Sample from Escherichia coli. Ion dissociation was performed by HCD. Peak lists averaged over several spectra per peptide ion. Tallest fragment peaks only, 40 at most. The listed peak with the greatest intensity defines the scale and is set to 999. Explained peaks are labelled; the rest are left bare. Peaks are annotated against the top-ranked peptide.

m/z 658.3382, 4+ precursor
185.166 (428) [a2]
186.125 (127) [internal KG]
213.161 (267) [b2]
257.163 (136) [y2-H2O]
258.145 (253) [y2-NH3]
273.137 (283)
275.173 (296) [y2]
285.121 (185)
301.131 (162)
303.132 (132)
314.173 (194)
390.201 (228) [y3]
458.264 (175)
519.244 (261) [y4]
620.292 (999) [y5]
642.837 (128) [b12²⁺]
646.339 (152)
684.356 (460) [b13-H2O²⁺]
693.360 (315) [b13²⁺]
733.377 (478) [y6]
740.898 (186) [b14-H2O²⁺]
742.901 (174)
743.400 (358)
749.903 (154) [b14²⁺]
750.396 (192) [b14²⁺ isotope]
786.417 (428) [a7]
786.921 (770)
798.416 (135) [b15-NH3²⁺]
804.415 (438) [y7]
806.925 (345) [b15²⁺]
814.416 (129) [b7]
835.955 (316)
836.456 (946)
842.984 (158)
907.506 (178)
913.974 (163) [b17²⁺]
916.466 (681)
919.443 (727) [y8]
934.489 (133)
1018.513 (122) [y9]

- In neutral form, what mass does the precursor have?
  M = (m/z − 1.00728) × 4 = 2629.324 Da.

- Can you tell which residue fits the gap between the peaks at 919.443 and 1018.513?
  The spacing of 99.070 matches valine (V), whose residue mass is 99.068.

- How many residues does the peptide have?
  24 residues long.

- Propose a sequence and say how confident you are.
  LVYEHTAKGDVATLNVDALTEDQK
Estimated confidence: very strong

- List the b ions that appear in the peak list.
  b2, b7, b12, b13, b14, b15 and b17.

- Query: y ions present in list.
  y2, y3, y4, y5, y6, y7, y8 and y9.